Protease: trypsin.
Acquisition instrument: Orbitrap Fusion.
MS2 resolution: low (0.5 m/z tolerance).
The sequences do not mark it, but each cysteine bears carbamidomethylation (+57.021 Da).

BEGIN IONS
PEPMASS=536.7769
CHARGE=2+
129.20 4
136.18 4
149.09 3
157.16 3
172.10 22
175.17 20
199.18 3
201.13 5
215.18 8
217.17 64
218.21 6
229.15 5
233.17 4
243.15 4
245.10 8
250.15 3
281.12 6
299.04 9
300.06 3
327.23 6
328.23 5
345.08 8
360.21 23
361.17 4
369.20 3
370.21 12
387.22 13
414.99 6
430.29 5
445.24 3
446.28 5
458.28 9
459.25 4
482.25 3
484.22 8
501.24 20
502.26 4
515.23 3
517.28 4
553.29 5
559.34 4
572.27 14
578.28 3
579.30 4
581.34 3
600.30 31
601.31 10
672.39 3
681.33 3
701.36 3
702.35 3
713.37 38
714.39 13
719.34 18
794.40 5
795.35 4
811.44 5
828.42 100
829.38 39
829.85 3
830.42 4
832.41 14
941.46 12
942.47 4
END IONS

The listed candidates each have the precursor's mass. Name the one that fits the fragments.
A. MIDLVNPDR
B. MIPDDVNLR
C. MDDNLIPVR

The answer is MIDLVNPDR, option A. Counting the matched b and y ions gives 11 for A, 7 for B and 6 for C.

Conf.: near certain, 99%
Identified fragments:
157.16 → y1-18
175.17 → y1
217.17 → a2
245.10 → b2
360.21 → b3
361.17 → b3 M+1
369.20 → y3-18
370.21 → y3-17
387.22 → y3
445.24 → a4
484.22 → y4-17
501.24 → y4
502.26 → y4 M+1
572.27 → b5
600.30 → y5
601.31 → y5 M+1
713.37 → y6
714.39 → y6 M+1
811.44 → y7-17
828.42 → y7
829.38 → y7 M+1
941.46 → y8
942.47 → y8 M+1